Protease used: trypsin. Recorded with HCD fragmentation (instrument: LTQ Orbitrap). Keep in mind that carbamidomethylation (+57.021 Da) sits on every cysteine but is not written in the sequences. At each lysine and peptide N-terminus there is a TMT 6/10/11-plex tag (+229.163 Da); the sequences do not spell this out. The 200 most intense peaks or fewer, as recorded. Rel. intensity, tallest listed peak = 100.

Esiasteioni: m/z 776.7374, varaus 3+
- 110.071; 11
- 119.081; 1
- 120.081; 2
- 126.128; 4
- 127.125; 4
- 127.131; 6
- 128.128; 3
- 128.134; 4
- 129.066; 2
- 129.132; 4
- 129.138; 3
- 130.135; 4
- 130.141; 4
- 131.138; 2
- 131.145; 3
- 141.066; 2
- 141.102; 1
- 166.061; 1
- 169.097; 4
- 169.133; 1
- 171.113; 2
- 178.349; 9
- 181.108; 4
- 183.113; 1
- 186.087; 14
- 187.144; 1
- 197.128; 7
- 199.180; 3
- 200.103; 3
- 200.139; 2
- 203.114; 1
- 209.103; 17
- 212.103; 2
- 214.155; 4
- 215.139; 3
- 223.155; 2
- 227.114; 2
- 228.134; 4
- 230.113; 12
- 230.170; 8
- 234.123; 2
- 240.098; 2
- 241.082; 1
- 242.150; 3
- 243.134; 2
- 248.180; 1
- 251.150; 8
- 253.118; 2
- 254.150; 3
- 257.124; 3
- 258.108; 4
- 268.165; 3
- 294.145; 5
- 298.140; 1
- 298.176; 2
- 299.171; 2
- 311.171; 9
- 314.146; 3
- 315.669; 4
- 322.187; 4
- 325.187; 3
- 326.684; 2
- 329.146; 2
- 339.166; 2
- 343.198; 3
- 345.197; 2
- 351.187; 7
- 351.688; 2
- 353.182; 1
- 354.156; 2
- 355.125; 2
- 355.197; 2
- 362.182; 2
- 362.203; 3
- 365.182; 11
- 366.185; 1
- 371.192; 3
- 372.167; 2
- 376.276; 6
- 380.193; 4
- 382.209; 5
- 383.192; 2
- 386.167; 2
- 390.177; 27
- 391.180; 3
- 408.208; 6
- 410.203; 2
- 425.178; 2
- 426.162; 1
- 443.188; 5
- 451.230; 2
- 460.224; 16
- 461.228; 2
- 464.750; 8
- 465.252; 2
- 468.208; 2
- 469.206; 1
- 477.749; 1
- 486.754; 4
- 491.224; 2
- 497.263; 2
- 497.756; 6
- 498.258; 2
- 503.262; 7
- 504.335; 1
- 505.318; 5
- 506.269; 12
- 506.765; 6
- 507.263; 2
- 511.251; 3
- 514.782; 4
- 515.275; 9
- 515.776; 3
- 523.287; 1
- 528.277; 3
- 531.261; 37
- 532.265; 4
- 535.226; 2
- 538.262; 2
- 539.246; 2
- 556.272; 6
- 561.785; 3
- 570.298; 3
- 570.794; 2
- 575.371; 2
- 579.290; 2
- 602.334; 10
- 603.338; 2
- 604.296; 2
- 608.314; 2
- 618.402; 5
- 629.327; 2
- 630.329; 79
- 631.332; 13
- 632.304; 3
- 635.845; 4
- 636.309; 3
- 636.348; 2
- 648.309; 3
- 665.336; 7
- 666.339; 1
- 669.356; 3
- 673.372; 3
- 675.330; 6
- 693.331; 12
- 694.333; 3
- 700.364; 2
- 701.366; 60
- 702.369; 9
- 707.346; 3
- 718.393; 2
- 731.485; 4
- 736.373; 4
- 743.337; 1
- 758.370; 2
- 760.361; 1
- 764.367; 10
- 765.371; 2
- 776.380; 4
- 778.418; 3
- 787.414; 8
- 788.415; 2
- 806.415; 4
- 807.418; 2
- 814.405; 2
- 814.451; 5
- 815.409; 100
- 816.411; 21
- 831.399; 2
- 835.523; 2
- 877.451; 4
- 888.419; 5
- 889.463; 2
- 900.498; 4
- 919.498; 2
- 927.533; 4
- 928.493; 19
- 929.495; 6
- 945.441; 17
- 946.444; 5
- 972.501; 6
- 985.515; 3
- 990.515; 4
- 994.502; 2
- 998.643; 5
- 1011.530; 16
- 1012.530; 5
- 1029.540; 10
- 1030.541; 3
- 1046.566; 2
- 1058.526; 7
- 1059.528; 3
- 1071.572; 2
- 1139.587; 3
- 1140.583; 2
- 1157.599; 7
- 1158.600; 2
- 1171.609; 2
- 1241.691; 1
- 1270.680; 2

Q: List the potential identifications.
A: DDAVANLTQLIGGAQELHAY
Chance of being right: 0.99

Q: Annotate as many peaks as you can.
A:
ion	m/z
y2	253.118
y3	390.177
y4	503.262
y5	632.304
y6	760.361
y7	831.399
y8	888.419
y9	945.441
y10	1058.526
y11	1171.609
b1	345.197
b2	460.224
b3	531.261
b4	630.329
b5	701.366
b6	815.409
b7	928.493
b8	1029.540
b9	1157.599
b10	1270.680
y3-H2O	372.167
y6-NH3	743.337
b8-H2O	1011.530
b9-H2O	1139.587
a4	602.334
a5	673.372
a6	787.414
a7	900.498
int. GA	129.066
int. AV	171.113
int. HA-CO	181.108
int. AN	186.087
int. LT-CO	187.144
int. LT-H2O	197.128
int. AQ	200.103
int. NL-CO	200.139
int. HA	209.103
int. TQ-H2O	212.103
int. QL-CO	214.155
int. LT	215.139
int. LH-CO	223.155
int. NL	228.134
int. TQ	230.113
int. QE-H2O	240.098
int. QL	242.150
int. EL	243.134
int. LH	251.150
int. GAQ	257.124
int. QE	258.108
int. ANL	299.171
int. GGAQ	314.146
int. LHA	322.187
int. LTQ-H2O	325.187
int. AQE	329.146
int. LTQ	343.198
int. QEL-H2O	353.182
int. ELH-H2O	362.182
int. QEL	371.192
int. ELH	380.193
int. GAQE	386.167
int. ELHA	451.230
H immonium	110.071
whole tag	230.170
tag reporter	126.128
tag reporter	127.125
tag reporter	127.131
tag reporter	128.128
tag reporter	128.134
tag reporter	129.132
tag reporter	129.138
tag reporter	130.135
tag reporter	130.141
tag reporter	131.138
tag reporter	131.145
y3 isotope	391.180
b2 isotope	461.228
b3 isotope	532.265
a4 isotope	603.338
b4 isotope	631.332
b5 isotope	702.369
a6 isotope	788.415
b6 isotope	816.411
b7 isotope	929.495
y9 isotope	946.444
b8-H2O isotope	1012.530
b8 isotope	1030.541
y10 isotope	1059.528
b9-H2O isotope	1140.583
b9 isotope	1158.600

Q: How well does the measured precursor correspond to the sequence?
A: The m/z should be 776.7393 in theory, so the error is -2.4 ppm.

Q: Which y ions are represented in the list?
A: y2, y3, y4, y5, y6, y7, y8, y9, y10 and y11.

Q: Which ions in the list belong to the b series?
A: b1, b2, b3, b4, b5, b6, b7, b8, b9 and b10.

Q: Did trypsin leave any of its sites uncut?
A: The peptide contains none.